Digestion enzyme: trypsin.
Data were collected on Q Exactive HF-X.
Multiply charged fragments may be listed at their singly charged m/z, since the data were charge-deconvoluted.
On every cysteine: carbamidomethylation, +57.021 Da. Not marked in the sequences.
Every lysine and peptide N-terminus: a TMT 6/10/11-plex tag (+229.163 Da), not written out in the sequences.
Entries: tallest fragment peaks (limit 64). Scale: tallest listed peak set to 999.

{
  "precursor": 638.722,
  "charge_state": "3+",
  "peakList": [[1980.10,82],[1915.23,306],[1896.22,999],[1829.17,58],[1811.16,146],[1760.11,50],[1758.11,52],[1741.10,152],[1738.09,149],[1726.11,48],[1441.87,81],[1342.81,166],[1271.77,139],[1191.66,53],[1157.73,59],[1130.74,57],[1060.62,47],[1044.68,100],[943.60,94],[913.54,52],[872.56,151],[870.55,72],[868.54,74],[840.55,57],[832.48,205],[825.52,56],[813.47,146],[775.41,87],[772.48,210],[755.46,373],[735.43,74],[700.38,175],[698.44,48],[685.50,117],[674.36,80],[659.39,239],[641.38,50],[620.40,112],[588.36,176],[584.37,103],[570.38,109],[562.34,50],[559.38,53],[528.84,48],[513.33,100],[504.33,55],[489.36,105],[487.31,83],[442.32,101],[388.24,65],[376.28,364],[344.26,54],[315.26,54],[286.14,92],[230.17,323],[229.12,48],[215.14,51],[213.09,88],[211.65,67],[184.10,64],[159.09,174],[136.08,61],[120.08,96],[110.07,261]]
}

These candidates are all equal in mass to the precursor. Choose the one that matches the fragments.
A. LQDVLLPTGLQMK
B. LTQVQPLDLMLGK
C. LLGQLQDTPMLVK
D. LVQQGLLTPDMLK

Best fit: D

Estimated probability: 99%
Peaks accounted for: 230.17 cleaved tag, 315.26 a(1), 376.28 y(1), 442.32 b(2), 489.36 y(2), 570.38 b(3), 620.40 y(3), 698.44 b(4), 735.43 y(4), 755.46 b(5), 832.48 y(5), 840.55 a(6), 868.54 b(6)